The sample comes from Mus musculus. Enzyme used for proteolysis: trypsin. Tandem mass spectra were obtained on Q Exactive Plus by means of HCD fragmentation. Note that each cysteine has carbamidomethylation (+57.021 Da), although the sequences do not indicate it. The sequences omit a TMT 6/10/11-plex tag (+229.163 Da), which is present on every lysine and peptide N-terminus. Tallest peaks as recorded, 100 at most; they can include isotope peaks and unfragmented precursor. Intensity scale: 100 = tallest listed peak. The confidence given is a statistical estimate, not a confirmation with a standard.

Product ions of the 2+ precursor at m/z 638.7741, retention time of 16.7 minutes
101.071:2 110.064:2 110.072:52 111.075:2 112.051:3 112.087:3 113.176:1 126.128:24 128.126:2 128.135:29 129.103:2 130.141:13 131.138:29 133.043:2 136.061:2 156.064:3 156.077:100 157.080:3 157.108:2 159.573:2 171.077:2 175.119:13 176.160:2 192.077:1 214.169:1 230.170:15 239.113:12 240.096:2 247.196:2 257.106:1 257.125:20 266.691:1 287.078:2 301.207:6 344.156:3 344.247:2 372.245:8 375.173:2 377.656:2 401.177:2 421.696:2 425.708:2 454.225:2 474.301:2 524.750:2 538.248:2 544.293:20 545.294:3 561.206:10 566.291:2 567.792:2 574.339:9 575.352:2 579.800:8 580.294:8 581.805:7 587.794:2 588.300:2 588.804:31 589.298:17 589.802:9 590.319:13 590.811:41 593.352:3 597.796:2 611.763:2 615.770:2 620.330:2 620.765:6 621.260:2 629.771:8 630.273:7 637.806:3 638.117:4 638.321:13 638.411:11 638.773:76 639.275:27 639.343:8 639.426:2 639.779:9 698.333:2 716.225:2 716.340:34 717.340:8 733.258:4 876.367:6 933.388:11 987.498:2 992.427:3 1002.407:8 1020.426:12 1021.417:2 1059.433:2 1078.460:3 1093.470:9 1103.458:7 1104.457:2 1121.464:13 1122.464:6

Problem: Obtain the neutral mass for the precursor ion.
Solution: M = (m/z − 1.00728) × 2 = 1275.534 Da.

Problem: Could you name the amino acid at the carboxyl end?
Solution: Residue: histidine (H).

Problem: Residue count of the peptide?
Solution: The peptide has 11 residues.

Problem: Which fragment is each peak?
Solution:
- y1, 156.08
- y2, 257.13
- y3, 344.16
- y4, 401.18
- y5, 561.21
- y7, 733.26
- b1, 301.21
- b2, 372.25
- b4, 544.29
- b6, 716.34
- b7, 876.37
- b8, 933.39
- b9, 1020.43
- b10, 1121.46
- y2-H2O, 239.11
- b6-H2O, 698.33
- b9-H2O, 1002.41
- b10-H2O, 1103.46
- a2, 344.25
- a9, 992.43
- precursor-H2O++, 629.77
- precursor++, 638.77
- imm. H, 110.07
- imm. C(cam), 133.04
- cleaved tag, 230.17
- reporter, 126.13
- reporter, 128.13
- reporter, 128.14
- reporter, 130.14
- reporter, 131.14
- imm. H iso1, 111.08
- y1 iso1, 157.08
- b4 iso1, 545.29
- precursor-H2O++ iso1, 630.27
- precursor++ iso1, 639.28
- precursor++ iso2, 639.78
- b6 iso1, 717.34
- b10-H2O iso1, 1104.46
- b10 iso1, 1122.46

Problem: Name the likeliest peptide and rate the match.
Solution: AAGDGDCGSTH
Conf.: 99%

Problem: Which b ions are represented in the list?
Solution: b1, b2, b4, b6, b7, b8, b9 and b10.

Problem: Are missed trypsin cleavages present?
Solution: No missed cleavages.